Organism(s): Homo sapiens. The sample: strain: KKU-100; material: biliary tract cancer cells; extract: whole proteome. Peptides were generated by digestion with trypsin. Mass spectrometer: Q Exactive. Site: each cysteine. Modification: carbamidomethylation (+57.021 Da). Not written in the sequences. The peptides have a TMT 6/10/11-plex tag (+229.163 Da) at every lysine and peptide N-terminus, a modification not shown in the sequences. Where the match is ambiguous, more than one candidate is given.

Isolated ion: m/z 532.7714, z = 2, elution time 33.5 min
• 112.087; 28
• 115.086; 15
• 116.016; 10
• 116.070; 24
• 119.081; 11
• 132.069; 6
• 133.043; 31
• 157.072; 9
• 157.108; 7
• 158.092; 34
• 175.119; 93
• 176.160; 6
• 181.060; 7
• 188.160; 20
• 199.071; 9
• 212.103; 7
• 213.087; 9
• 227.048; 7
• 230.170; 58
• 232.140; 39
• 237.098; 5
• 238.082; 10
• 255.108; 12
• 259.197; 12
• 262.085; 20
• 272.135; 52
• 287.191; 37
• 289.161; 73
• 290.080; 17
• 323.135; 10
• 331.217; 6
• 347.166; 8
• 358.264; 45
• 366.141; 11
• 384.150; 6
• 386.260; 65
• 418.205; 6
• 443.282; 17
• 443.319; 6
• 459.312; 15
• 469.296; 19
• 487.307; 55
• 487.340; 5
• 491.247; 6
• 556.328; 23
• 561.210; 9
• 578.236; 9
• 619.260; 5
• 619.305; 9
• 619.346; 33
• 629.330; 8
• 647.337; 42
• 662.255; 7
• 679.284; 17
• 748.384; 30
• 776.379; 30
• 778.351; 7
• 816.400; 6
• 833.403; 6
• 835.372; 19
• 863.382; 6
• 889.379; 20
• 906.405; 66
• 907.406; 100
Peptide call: GVTCENR
Chance of being right: 0.99
Next best: nothing close
Mods: only the fixed ones; Formula: C39[13C]4H74N13[15N]O15S; Error: -0.1 ppm; Intensity explained: 61%; Bonds covered: 6 of 6; Protein match: Ribosomal biogenesis protein LAS1L (LAS1L, Q9Y4W2); Position in protein: 313-319; Organism: Homo sapiens; Neutral mass: 1063.528 Da
Annotated peaks: 175.119 y1 +R, 289.161 y2 +N, 418.205 y3 +E, 578.236 y4 +C, 679.284 y5 +T, 778.351 y6 +V, 287.191 b1 +G, 386.260 b2 +V, 487.307 b3 +T, 647.337 b4 +C, 776.379 b5 +E, 157.108 y1-H2O, 158.092 y1-NH3, 272.135 y2-NH3, 561.210 y4-NH3, 662.255 y5-NH3, 469.296 b3-H2O, 629.330 b4-H2O, 259.197 a1, 358.264 a2, 459.312 a3, 619.346 a4, 748.384 a5, 262.085 int(TC), 290.080 int(CE), 112.087 imm R-NH3, 133.043 imm C(cam), 230.170 intact tag